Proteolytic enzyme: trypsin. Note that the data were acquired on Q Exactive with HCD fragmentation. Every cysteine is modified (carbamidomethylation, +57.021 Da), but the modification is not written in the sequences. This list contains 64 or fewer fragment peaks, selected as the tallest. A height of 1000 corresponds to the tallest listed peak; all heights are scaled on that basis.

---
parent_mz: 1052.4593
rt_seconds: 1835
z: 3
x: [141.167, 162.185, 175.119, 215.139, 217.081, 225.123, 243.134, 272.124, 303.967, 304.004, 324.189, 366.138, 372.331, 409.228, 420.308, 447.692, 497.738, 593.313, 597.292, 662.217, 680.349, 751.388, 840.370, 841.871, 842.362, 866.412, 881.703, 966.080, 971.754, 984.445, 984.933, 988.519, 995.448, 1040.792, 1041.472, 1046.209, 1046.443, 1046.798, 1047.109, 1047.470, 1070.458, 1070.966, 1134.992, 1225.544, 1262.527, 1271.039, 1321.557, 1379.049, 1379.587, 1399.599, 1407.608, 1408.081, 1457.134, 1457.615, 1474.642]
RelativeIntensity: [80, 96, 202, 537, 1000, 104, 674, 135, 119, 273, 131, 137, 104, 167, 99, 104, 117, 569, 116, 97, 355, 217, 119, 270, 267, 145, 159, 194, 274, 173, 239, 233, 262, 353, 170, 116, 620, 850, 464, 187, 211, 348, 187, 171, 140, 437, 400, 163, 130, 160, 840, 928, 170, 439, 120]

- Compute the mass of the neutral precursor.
  Taking the proton mass 1.00728 off the m/z and then multiplying by 3 gives 3154.356 Da.

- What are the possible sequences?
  {"ELVGDTGSQEGDREPSGSETEEDASPSPHR": "99%"}

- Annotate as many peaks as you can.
  175.119	y1
215.139	a2
217.081	int. DT
225.123	b2-H2O
243.134	b2
272.124	int. VGD
324.189	b3-H2O
409.228	y3
593.313	y5
597.292	b6-H2O
680.349	y6
751.388	y7
841.871	y16++
866.412	y8
971.754	y28+++
984.445	y18++
995.448	y9
1046.443	parent-H2O+++
1046.798	parent-NH3+++
1070.458	y20++
1070.966	y20++ isotope
1134.992	y21++
1225.544	y11
1262.527	y24-NH3++
1271.039	y24++
1321.557	y25++
1407.608	y27++
1457.134	y28++